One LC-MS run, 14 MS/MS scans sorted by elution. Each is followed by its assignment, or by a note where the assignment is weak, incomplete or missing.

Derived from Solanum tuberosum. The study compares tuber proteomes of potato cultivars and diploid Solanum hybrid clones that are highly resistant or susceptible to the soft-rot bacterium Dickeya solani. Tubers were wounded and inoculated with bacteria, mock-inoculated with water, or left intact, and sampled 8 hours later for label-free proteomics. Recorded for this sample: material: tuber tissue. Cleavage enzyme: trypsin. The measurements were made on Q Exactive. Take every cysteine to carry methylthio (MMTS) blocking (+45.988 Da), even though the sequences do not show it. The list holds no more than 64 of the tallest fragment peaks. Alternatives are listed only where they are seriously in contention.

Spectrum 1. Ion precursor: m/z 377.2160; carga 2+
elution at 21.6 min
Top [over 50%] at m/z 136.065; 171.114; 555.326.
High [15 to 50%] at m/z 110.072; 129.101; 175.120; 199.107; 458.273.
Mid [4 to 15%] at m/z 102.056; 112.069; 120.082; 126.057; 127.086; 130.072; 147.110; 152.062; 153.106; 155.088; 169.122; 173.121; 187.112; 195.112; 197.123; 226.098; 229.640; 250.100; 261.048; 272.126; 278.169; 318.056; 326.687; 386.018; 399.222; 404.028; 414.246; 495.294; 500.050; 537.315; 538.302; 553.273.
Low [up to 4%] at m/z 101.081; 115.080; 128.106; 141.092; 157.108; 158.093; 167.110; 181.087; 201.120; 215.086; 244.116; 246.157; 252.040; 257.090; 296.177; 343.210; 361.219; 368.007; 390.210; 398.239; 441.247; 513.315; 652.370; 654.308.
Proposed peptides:
1. TPPPVSR | 98%
Molecular formula: C33H56N10O10; Precursor mass error: -0.8 ppm; Intensity explained: 48%; Residues whose order the peaks leave open: V5-S6
Labelled peaks: 157.108 y1-H2O, 158.093 y1-NH3, 171.114 a2, 175.120 y1, 195.112 internal-PP, 199.107 b2, 229.640 y4++, 278.169 y5++, 326.687 y6++, 343.210 y3-H2O, 361.219 y3, 441.247 y4-NH3, 458.273 y4, 537.315 y5-H2O, 538.302 y5-NH3, 555.326 y5, 652.370 y6

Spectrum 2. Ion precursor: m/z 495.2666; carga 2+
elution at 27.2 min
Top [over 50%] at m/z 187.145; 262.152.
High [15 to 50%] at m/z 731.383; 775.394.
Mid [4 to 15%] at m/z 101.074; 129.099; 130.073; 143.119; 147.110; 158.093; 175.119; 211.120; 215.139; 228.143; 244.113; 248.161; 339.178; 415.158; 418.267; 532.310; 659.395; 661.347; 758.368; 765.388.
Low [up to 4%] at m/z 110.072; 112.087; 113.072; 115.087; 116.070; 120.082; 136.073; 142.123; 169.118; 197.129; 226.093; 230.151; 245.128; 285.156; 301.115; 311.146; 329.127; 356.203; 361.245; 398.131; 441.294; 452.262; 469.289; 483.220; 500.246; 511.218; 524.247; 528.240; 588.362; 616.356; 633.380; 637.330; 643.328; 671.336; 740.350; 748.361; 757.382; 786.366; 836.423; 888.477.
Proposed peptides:
1. TLNENGITK | 99%
Molecular formula: C41H72N12O16; Precursor mass error: -0.3 ppm; Intensity explained: 40%; Residues whose order the peaks leave open: T8-K9
Labelled peaks: 187.145 a2, 197.129 b2-H2O, 215.139 b2, 230.151 y2-H2O, 248.161 y2, 285.156 internal-NGI, 301.115 internal-ENG, 361.245 y3, 415.158 internal-NENG, 418.267 y4, 532.310 y5, 661.347 y6, 757.382 y7-H2O, 758.368 y7-NH3, 775.394 y7, 888.477 y8

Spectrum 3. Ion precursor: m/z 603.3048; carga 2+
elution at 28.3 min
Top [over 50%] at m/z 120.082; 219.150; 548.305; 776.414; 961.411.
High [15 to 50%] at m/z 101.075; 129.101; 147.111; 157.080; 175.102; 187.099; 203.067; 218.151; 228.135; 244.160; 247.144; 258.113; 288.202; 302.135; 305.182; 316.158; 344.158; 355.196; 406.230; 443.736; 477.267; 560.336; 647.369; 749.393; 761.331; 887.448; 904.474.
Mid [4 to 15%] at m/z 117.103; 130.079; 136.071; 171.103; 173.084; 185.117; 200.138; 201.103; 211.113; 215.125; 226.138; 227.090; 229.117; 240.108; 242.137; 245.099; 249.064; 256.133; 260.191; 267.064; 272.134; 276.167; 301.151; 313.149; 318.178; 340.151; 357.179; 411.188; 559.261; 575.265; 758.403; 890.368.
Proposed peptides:
1. SDVQEVAATSAK | 99%
Molecular formula: C49H84N14O21; Precursor mass error: +1.2 ppm; Intensity explained: 34%; Residues whose order the peaks leave open: S1-D2
Labelled peaks: 129.101 y1-H2O, 147.111 y1, 200.138 y2-H2O, 203.067 b2, 218.151 y2, 302.135 b3, 305.182 y3, 357.179 internal-VQE, 406.230 y4, 443.736 y9-H2O++, 477.267 y5, 548.305 y6, 647.369 y7, 758.403 y8-H2O, 776.414 y8, 887.448 y9-NH3, 904.474 y9

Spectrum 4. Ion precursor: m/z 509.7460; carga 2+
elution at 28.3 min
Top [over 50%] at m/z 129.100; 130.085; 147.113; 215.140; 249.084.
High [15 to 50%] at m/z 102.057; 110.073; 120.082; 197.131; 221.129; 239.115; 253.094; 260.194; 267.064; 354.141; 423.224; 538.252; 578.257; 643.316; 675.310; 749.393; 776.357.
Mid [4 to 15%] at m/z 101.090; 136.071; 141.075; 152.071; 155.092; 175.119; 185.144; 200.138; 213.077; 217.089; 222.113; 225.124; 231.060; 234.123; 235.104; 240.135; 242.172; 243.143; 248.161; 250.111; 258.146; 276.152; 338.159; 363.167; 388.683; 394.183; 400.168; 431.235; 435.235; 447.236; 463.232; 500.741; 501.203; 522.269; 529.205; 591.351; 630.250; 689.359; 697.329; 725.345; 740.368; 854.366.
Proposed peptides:
1. ELTHDFEK | 99%
Molecular formula: C45H67N11O16; Precursor mass error: +0.7 ppm; Intensity explained: 46%; Residues whose order the peaks leave open: E1-L2
Labelled peaks: 102.057 a1, 110.073 immonium H, 120.082 immonium F, 130.085 y1-NH3, 147.113 y1, 215.140 a2, 225.124 b2-H2O, 239.115 internal-TH, 253.094 internal-HD, 258.146 y2-H2O, 276.152 y2, 338.159 y5++, 354.141 internal-THD, 363.167 b6-H2O++, 388.683 y6++, 423.224 y3, 463.232 b4-H2O, 500.741 p-H2O++, 529.205 internal-HDFE, 538.252 y4, 578.257 b5-H2O, 675.310 y5, 776.357 y6, 854.366 b7-H2O

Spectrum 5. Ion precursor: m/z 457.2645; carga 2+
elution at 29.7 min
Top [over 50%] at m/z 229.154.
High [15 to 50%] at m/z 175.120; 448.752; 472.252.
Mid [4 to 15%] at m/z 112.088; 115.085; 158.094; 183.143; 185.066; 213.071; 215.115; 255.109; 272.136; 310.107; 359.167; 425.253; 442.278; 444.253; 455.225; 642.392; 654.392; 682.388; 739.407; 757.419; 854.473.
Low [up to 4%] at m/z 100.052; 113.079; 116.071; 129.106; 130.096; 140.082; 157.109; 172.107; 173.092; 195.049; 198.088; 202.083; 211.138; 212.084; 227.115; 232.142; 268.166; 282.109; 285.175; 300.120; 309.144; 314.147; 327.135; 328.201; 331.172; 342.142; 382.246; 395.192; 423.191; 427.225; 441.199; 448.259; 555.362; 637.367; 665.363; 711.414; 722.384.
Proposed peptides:
1. RDSIPLGR | 99%
Molecular formula: C38H68N14O12; Precursor mass error: +0.4 ppm; Intensity explained: 52%; Residues whose order the peaks leave open: P5-L6
Labelled peaks: 112.088 immonium R-NH3, 157.109 y1-H2O, 158.094 y1-NH3, 175.120 y1, 215.115 y2-NH3, 232.142 y2, 255.109 b2-NH3, 268.166 internal-PLG, 272.136 b2, 328.201 y3-NH3, 331.172 a3, 342.142 b3-NH3, 359.167 b3, 425.253 y4-NH3, 442.278 y4, 444.253 a4, 448.259 p-H2O++, 448.752 p-NH3++, 455.225 b4-NH3, 472.252 b4, 555.362 y5, 642.392 y6, 654.392 a6, 665.363 b6-NH3, 682.388 b6, 711.414 a7, 722.384 b7-NH3, 739.407 b7, 757.419 y7

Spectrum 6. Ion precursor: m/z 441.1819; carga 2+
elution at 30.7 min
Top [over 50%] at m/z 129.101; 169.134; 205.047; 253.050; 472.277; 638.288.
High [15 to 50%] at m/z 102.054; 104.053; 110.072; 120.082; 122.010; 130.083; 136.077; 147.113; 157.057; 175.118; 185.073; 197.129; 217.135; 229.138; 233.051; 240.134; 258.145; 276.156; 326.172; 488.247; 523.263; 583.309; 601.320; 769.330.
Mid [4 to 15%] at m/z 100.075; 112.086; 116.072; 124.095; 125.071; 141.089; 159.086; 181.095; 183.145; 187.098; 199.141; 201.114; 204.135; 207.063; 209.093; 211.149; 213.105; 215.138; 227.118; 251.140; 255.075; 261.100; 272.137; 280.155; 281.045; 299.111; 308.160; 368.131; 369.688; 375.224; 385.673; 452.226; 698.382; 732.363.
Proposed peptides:
1. CMEPVEK | 99%
Molecular formula: C35H60N8O12S3; Precursor mass error: -0.0 ppm; Intensity explained: 35%; Residues whose order the peaks leave open: none
Labelled peaks: 102.054 immonium E, 104.053 immonium M, 122.010 a1, 129.101 y1-H2O, 147.113 y1, 253.050 a2, 258.145 y2-H2O, 276.156 y2, 281.045 b2, 308.160 internal-EPV-H2O, 326.172 internal-EPV, 375.224 y3, 472.277 y4, 583.309 y5-H2O, 601.320 y5, 732.363 y6
Probably co-isolated: LMDAYNR (2+, m/z 441.71): 175.118 y1, 452.226 y3, 523.263 y4, 638.288 y5, 769.330 y6

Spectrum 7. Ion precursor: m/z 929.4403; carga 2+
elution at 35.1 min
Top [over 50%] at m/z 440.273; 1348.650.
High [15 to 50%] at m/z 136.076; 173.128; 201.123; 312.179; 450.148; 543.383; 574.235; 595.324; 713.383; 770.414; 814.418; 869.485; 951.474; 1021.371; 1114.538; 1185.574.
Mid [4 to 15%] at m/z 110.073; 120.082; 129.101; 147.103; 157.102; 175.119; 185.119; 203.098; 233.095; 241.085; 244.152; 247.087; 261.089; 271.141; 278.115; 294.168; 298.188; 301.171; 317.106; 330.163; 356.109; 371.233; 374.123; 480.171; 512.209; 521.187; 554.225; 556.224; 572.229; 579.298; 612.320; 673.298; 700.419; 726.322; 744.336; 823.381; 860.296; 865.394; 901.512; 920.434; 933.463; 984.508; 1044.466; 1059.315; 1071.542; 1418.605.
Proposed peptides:
1. SLEEDVAYHTTGDHRK | 99%
Molecular formula: C78H120N24O29; Precursor mass error: +0.4 ppm; Intensity explained: 43%; Residues whose order the peaks leave open: S1-L2, E4-D5, G12-D13, H14-K16
Labelled peaks: 110.073 immonium H, 129.101 y1-H2O, 136.076 immonium Y, 173.128 a2, 201.123 b2, 294.168 internal-HR, 330.163 b3, 440.273 y3, 556.224 b5-H2O, 574.235 b5, 612.320 y5, 673.298 b6, 726.322 b7-H2O, 744.336 b7, 814.418 y7, 920.434 p-H2O++, 933.463 y8-H2O, 951.474 y8, 1044.466 b9, 1114.538 y9, 1185.574 y10, 1418.605 b13

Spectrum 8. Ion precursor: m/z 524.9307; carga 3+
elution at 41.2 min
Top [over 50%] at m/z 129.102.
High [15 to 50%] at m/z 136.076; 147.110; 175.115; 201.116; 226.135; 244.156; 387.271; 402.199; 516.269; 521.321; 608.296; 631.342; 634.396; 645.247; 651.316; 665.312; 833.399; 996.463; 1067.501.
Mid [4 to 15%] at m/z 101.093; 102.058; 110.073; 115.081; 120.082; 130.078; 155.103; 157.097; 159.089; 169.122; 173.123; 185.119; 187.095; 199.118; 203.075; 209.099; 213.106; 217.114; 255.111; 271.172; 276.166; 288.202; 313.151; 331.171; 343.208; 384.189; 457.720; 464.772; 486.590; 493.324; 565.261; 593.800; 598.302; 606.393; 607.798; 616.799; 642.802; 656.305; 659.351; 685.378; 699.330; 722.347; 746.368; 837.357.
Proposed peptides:
1. DREDEIRPFGNPK | 90%
Molecular formula: C67H105N21O23; Precursor mass error: +0.7 ppm; Intensity explained: 26%; Residues whose order the peaks leave open: R2-E5, I6-R7, P8-G10, P12-K13
Labelled peaks: 120.082 immonium F, 129.102 y1-H2O, 255.111 b2-NH3, 457.720 b7++, 464.772 y8++, 486.590 y12+++, 608.296 b10++, 645.247 b5, 656.305 b11-H2O++, 659.351 y6, 665.312 b11++

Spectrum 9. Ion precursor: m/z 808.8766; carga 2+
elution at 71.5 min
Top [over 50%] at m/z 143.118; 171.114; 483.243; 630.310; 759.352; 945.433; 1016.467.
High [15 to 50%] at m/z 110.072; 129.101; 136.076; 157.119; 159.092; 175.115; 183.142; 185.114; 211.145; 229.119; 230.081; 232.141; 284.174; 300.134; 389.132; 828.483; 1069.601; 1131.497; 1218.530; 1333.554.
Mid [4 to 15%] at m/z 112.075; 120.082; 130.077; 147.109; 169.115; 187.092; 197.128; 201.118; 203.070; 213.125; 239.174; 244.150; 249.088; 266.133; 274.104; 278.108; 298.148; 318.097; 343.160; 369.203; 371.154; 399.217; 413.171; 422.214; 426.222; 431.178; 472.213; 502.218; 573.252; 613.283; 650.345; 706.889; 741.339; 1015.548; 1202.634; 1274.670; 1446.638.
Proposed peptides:
1. VALDSDAWEFGGHGR | 99%
Molecular formula: C71H101N21O23; Precursor mass error: +0.5 ppm; Intensity explained: 59%; Residues whose order the peaks leave open: V1-A2, G14-R15
Labelled peaks: 110.072 immonium H, 120.082 immonium F, 143.118 a2, 159.092 immonium W, 171.114 b2, 229.119 internal-LD, 232.141 y2, 274.104 internal-SDA, 369.203 y3, 389.132 internal-DSDA, 426.222 y4, 431.178 internal-LDSD, 483.243 y5, 613.283 y6-NH3, 630.310 y6, 741.339 y7-H2O, 759.352 y7, 945.433 y8, 1016.467 y9, 1131.497 y10, 1218.530 y11, 1333.554 y12, 1446.638 y13

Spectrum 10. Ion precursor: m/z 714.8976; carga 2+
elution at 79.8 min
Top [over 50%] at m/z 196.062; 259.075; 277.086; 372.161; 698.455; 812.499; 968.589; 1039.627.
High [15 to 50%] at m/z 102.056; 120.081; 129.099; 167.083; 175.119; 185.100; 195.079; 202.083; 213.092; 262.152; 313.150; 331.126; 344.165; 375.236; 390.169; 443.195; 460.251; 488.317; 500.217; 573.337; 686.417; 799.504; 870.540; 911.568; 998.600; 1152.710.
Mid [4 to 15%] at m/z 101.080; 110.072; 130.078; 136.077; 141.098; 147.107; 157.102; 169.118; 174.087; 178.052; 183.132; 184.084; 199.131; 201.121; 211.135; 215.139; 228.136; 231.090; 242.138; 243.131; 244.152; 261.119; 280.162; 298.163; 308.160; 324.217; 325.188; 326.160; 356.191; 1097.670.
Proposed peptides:
1. EM(ox)LAGVNPIIISR | 99%
Molecular formula: C62H109N17O19S; Precursor mass error: +0.0 ppm; Intensity explained: 54%; Residues whose order the peaks leave open: E1-M2, P8-I9
Labelled peaks: 102.056 a1, 175.119 y1, 228.136 internal-AGV, 259.075 b2-H2O, 262.152 y2, 277.086 b2, 325.188 internal-NPI, 372.161 b3-H2O, 375.236 y3, 390.169 b3, 443.195 b4-H2O, 488.317 y4, 500.217 b5-H2O, 698.455 y6, 812.499 y7, 911.568 y8, 968.589 y9, 1039.627 y10, 1152.710 y11

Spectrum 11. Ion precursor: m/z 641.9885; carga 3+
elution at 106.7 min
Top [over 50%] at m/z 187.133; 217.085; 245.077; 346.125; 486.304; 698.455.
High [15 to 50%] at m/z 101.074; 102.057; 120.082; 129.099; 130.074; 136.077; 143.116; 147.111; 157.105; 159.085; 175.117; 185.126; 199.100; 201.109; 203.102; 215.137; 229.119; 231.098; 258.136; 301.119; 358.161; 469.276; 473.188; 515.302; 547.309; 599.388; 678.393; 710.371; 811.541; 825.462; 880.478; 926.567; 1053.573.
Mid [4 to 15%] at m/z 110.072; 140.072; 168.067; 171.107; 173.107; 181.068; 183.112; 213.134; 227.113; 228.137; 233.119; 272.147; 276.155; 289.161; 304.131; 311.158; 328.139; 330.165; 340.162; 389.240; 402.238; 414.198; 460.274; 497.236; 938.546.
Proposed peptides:
1. TIDANLSEAEGIYSALEK | 90%
Molecular formula: C83H134N20O32; Precursor mass error: -1.9 ppm; Intensity explained: 14%; Residues whose order the peaks leave open: T1-I2, A4-E10, G11-I12
Labelled peaks: 136.077 immonium Y, 147.111 y1, 215.137 b2, 276.155 y2, 330.165 b3, 389.240 y3, 460.274 y4, 497.236 b5-H2O, 547.309 y5, 710.371 y6, 880.478 y8

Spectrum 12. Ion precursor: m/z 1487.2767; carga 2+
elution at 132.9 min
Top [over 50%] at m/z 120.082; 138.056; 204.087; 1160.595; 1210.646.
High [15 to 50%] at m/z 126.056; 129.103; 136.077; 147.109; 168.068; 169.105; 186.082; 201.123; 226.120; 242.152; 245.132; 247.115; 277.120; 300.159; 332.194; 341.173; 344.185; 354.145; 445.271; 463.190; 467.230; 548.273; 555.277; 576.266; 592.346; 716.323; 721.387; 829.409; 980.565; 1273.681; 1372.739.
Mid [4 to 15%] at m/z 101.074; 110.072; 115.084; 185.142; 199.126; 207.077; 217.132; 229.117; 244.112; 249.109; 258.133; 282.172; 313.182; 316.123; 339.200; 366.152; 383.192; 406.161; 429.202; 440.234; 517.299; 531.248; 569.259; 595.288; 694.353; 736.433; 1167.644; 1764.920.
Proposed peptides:
1. FEEGIIGTPQLTDSIVLPENVEFLGQK | 90%
Molecular formula: C135H213N31O44; Precursor mass error: +0.2 ppm; Intensity explained: 33%; Residues whose order the peaks leave open: F1-E2, I6-I15, P18-V21, G25-K27
Labelled peaks: 120.082 immonium F, 129.103 y1-H2O, 277.120 b2, 332.194 y3, 406.161 b3, 429.202 internal-EEGI, 445.271 y4, 463.190 b4, 548.273 a5, 555.277 internal-PQLTD, 569.259 internal-PENVE, 576.266 b5, 592.346 y5, 716.323 internal-PENVEF, 721.387 y6, 829.409 b8-H2O, 1160.595 y10, 1273.681 y11, 1372.739 y12

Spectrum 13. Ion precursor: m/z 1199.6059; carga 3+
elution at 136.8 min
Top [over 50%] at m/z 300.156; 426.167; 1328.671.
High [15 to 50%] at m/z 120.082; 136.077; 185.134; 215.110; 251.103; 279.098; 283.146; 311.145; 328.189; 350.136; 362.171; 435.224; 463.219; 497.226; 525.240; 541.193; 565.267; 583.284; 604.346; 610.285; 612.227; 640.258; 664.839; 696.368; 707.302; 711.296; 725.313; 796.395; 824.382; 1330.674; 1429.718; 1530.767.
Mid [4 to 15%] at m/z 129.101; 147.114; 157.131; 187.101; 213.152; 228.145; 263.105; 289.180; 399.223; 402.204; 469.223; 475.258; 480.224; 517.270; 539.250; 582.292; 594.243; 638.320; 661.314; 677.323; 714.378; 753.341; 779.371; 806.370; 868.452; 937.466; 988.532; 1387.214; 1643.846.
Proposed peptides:
1. LADYFDVIGGTGTGGLLTAMITTPNENNRPFAAAK | 90%
Molecular formula: C159H250N42O51S; Precursor mass error: -0.6 ppm; Intensity explained: 64%; Residues whose order the peaks leave open: L1-D3, G9-M20, P24-E26, N27-R29, P30-A34
Labelled peaks: 120.082 immonium F, 129.101 y1-H2O, 136.077 immonium Y, 147.114 y1, 157.131 a2, 251.103 internal-DY-CO, 279.098 internal-DY, 300.156 b3, 328.189 internal-DVI, 350.136 internal-ADY, 362.171 internal-FDV, 426.167 internal-DYF, 435.224 a4, 463.219 b4, 475.258 internal-FDVI, 541.193 internal-DYFD, 582.292 a5, 604.346 y6, 610.285 b5, 664.839 y12++, 707.302 b6-H2O, 725.313 b6, 806.370 b7-H2O, 824.382 b7, 937.466 b8, 988.532 y9, 1328.671 y12, 1330.674 y27++, 1387.214 y28++, 1429.718 y13, 1530.767 y14, 1643.846 y15

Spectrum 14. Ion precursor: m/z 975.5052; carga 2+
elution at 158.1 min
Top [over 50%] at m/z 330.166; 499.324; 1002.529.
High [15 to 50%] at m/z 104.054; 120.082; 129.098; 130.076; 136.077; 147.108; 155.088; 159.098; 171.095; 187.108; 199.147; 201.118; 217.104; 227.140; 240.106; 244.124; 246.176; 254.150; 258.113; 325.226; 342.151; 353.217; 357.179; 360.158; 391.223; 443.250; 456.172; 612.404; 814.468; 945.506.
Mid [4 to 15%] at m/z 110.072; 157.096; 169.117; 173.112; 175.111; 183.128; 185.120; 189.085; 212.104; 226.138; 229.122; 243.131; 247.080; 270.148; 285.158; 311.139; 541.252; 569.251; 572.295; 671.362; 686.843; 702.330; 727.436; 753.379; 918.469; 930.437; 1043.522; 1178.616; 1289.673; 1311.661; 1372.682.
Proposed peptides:
1. LMDLGLEFIEMEQIIR | 60%
Labelled peaks: 104.054 immonium M, 120.082 immonium F, 342.151 b3-H2O, 360.158 b3, 918.469 y7, 1178.616 y9, 1289.673 y10-H2O